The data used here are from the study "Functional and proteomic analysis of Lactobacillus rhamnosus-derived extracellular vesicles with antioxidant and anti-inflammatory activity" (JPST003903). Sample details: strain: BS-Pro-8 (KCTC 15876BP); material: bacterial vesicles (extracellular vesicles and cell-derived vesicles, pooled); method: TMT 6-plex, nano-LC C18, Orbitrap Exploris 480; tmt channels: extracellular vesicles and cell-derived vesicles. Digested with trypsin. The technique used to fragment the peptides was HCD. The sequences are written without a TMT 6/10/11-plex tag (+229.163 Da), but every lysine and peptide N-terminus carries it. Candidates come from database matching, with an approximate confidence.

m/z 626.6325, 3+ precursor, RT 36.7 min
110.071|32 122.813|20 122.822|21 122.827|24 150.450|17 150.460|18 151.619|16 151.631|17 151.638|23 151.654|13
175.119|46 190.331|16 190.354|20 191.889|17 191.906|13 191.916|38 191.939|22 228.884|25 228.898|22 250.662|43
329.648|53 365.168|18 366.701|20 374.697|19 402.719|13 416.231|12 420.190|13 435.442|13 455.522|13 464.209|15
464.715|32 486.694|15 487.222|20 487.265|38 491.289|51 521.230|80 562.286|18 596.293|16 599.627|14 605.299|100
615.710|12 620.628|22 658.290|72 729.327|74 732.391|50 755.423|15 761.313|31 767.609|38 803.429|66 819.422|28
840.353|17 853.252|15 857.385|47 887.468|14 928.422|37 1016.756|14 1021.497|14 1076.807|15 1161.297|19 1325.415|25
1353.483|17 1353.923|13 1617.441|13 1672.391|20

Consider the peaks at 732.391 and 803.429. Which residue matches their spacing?
The spacing of 71.038 matches alanine (A), whose residue mass is 71.037.

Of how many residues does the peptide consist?
Residue count: 17.

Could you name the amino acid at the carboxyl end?
Arginine [R].

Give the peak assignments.
prec-CH4SO³⁺ 605.299, y5 521.230, y7 729.327, y6 658.290, b7 803.429, y6²⁺ 329.648, b6 732.391, y8 857.385, y1 175.119, y9 928.422, y9²⁺ 464.715, imm(H) 110.071, prec-H2O³⁺ 620.628, b4 562.286, y7²⁺ 365.168, y8-NH3 840.353, y4 464.209, b9 1021.497, y8-H2O²⁺ 420.190

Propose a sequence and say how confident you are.
GMGSLGAM(+15.99)AQAHGSSDR, probability 99%